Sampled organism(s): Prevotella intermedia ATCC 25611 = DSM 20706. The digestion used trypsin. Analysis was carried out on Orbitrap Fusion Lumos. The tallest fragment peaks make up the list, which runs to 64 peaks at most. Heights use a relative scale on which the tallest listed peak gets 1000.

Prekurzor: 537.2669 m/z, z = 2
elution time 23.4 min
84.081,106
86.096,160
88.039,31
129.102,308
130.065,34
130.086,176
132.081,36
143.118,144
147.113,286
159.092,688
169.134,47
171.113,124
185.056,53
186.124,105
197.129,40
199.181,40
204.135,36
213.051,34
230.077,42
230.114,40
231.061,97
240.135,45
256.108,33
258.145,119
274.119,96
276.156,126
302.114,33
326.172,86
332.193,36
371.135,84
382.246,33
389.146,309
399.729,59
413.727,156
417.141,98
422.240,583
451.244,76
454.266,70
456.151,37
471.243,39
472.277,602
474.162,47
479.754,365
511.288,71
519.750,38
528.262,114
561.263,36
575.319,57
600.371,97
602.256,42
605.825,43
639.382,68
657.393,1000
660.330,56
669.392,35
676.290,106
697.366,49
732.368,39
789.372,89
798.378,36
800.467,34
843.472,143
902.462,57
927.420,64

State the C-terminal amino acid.
K, that is, lysine.

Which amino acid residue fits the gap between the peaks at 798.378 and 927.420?
The match is glutamate (E): gap 129.042, residue mass 129.043.

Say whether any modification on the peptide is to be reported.
Reportable modification: yes; deamidation on N2.

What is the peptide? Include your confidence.
#1 DN(deam)WGKPVEK: confident, 99%

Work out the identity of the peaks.
immonium K-NH3 84.081, a_1 88.039, y_1-H2O 129.102, y_1-NH3 130.086, y_1 147.113, immonium W 159.092, int(PV-CO) 169.134, int(GK) 186.124, int(PV) 197.129, b_2-H2O 213.051, b_2 231.061, y_2-H2O 258.145, int(N(deam)W-CO) 274.119, y_2 276.156, int(N(deam)W) 302.114, int(PVE) 326.172, int(GKPV) 382.246, a_3 389.146, y_7-NH3(2+) 413.727, b_3 417.141, y_7(2+) 422.240, y_4-H2O 454.266, b_4-H2O 456.151, y_8-NH3(2+) 471.243, y_4 472.277, b_4 474.162, y_8(2+) 479.754, p-H2O(2+) 528.262, y_5 600.371, b_5 602.256, y_6-H2O 639.382, y_6 657.393, b_7 798.378, y_7 843.472, b_8 927.420